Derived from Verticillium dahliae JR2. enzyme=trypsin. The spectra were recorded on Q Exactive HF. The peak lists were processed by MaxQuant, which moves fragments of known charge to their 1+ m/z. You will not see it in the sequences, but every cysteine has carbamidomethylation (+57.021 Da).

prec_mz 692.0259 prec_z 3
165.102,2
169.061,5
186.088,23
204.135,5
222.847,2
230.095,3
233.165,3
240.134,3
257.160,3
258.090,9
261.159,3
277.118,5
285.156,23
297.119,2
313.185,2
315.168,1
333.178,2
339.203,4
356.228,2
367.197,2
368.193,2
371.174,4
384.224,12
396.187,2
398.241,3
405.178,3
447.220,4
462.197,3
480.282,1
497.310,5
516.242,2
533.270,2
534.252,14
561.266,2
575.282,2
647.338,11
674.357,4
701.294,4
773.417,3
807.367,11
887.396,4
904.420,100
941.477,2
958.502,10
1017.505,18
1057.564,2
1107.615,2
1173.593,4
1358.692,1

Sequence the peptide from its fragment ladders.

The precursor at m/z 692.0259 with charge 3+ has a neutral mass of 2073.056 Da.

y fragments, read from the C-terminus, starting with one water and one proton (19.018):
y2 204.135: +185.117 = possibly G + K (order not shown)
y3 333.178: +129.043 = E
y4 447.220: +114.042 = N
y5 534.252: +87.032 = S
y6 647.338: +113.086 = L/I
y7 807.367: +160.029 = C(+57.02)
y8 904.420: +97.053 = P
y9 1017.505: +113.085 = L/I
y? 1173.593: +156.088 = possibly R, or G + V (order not shown)
Difference between MH+ and the last y ion: 900.47 = an unassigned stretch

From the N-terminus, the b series, with one proton (1.007) as its origin:
b2 186.088: +185.081 = possibly A + N, or G + Q (order not shown)
b3 285.156: +99.068 = V
b4 384.224: +99.068 = V
b5 497.310: +113.086 = L/I
b7 773.417: +276.107 = possibly E + F (order not shown)
b9 958.502: +185.085 = possibly A + N, or G + Q (order not shown)
b10 1057.564: +99.062 = V

The complement of y 1173.593 lies 128.06 from b 773.417: Q
The complement of y 1173.593 lies 57.02 from b 958.502: G

Result: [185.081 Da]VVL[276.107 Da]QGVLPCLSNE[185.117 Da], incomplete where a mass is shown. Read L as L or I.

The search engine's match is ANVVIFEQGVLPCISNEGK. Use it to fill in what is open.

185.081 Da is AN, whose residues add up to 185.080.
276.107 Da is FE, whose residues add up to 276.111.
185.117 Da is GK, whose residues add up to 185.116.
Peptide mass: 2073.056 Da (calculated).

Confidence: very strong, 99%
What each peak is: b2-NH3 (169.061), b2 (186.088), y2 (204.135), internal PC-CO (230.095), internal IF-CO (233.165), a3 (257.160), internal PC (258.090), internal IF (261.159), internal FE (277.118), b3 (285.156), internal NVV (313.185), y3-H2O (315.168), y3 (333.178), a4 (356.228), b4-NH3 (367.197), internal LPC (371.174), b4 (384.224), internal QGVL (398.241), internal FEQ (405.178), y4 (447.220), internal FEQG (462.197), b5-NH3 (480.282), b5 (497.310), y5-H2O (516.242), y5 (534.252), y6 (647.338), internal PCISNE (701.294), b7 (773.417), y7 (807.367), y8-NH3 (887.396), y8 (904.420), b9-NH3 (941.477), b9 (958.502), y9 (1017.505), b10 (1057.564), y11 (1173.593)